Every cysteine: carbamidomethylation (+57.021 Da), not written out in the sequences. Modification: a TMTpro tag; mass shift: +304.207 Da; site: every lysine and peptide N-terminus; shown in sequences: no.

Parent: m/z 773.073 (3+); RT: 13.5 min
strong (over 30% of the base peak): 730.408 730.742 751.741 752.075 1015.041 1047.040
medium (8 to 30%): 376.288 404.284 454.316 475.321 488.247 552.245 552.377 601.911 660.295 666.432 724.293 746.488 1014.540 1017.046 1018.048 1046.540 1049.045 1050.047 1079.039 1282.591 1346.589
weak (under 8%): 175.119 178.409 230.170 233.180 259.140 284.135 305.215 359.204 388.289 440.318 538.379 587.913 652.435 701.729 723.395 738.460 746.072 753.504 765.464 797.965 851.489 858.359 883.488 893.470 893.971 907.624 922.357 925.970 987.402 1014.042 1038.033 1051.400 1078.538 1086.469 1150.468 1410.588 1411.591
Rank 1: VAKPVVEM[Oxidation]DGDEM[Oxidation]TR
Certainty: confident, 99%
Backbone bonds with an ion: 9 of 14
Measured neutral mass: 2316.197 Da
Residues whose order the peaks leave open: P4-V5, M8-D9, G10-D11, E12-T14
Fragment matches:
175.119	y1
259.140	y2-NH3
305.215	intact tag
359.204	y3-CH4SO
376.288	a1
404.284	b1
454.316	b3++
475.321	b2
488.247	y4-CH4SO
552.245	y4
552.377	b5++
601.911	b6++
660.295	y6-CH4SO
666.432	b7++
724.293	y6
751.741	p-CH4SO+++
752.075	p-CH4SO+++ isotope
883.488	b11++
907.624	b3
922.357	y8-CH4SO
1051.400	y9-CH4SO
1150.468	y10-CH4SO
1346.589	y12-CH4SO
1410.588	y12
1411.591	y12 isotope

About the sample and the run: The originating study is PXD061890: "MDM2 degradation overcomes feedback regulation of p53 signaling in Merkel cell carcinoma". Sample: Homo sapiens. The protease here was trypsin. Instrument = Orbitrap Fusion Lumos; fragmentation = HCD.